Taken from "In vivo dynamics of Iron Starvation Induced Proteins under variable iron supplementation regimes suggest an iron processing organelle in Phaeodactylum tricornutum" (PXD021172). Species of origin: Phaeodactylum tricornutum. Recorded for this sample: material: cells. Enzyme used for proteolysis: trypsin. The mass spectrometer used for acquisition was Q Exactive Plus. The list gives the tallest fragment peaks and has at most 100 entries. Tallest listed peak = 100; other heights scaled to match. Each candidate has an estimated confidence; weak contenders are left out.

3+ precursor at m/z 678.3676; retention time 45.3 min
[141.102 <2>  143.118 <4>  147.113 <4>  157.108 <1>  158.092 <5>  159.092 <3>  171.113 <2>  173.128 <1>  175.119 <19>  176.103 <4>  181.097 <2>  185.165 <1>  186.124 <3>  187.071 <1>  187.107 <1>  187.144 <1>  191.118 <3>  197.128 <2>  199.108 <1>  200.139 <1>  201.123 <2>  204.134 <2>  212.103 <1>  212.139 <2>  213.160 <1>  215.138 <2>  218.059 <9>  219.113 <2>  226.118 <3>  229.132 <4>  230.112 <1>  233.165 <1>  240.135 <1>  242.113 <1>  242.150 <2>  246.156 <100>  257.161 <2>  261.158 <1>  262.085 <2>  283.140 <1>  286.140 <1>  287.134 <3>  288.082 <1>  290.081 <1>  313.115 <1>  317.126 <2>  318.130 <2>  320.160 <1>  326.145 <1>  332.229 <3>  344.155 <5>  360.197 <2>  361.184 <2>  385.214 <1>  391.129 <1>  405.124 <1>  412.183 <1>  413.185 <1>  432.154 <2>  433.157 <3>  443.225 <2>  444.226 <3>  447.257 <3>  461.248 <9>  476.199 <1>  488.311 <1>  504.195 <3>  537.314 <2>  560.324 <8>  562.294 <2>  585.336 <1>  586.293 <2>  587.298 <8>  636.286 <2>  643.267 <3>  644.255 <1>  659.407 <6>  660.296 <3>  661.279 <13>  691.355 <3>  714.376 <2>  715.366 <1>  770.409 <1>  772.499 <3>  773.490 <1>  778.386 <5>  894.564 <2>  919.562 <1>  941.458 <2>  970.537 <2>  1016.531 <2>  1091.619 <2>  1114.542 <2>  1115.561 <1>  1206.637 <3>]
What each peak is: 147.11: y1+ +K, 332.23: y3+ +GK, 447.26: y4+ +D, 659.41: y6+ +VL, 772.50: y7+ +L, 919.56: y8+ +F, 1091.62: y10+ +GD, 1206.64: y11+ +D, 257.16: b2+ +[Carbamidomethyl]-AK, 585.34: b5+ +QTV, 714.38: b6+ +E, 1114.54: b10+, 240.14: b2-NH3+
First choice: [Carbamidomethyl]-AKQTVEIDGDFLVLDGKK (35%)
Neutral mass: 2032.081 Da